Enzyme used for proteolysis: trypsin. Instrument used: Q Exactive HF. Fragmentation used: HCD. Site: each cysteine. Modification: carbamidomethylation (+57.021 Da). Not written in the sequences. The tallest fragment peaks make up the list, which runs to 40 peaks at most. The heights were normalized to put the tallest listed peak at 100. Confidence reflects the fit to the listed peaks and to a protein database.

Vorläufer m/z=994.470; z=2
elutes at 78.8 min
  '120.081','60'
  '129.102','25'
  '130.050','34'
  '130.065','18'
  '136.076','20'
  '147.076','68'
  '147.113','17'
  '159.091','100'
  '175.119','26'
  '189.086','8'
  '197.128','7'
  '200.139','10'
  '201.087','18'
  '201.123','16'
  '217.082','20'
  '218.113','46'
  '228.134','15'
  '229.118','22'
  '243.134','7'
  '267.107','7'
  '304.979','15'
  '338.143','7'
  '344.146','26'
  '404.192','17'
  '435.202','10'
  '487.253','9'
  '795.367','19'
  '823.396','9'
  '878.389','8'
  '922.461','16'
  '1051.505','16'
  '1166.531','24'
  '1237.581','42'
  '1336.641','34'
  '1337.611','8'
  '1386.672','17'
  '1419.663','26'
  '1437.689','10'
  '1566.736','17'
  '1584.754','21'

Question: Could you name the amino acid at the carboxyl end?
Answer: Glutamine, symbol Q.

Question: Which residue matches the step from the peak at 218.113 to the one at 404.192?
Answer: Peak-to-peak difference 186.079; matches tryptophan (W), residue mass 186.079.

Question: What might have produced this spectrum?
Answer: VEDVVGSHVEDAVTFWAQ (99%)

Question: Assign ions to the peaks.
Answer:
- Imm-W, 159.091
- y1, 147.076
- Imm-F, 120.081
- y2, 218.113
- b12, 1237.581
- y1-NH3, 130.050
- b13, 1336.641
- b14-H2O, 1419.663
- b3, 344.146
- b11, 1166.531
- b2, 229.118
- b15, 1584.754
- y2-NH3, 201.087
- y3, 404.192
- b15-H2O, 1566.736
- b10, 1051.505
- a2, 201.123
- b9, 922.461
- b14, 1437.689
- internal-TFW, 435.202
- b8, 823.396

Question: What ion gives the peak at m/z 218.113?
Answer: The peak at m/z 218.113 comes from y2, that is, the last 2 residues (AQ), charge 1+.

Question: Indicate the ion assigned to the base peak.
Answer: m/z 159.091, ion Imm-W, the immonium ion of tryptophan.

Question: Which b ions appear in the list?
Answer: b2, b3, b8, b9, b10, b11, b12, b13, b14 and b15.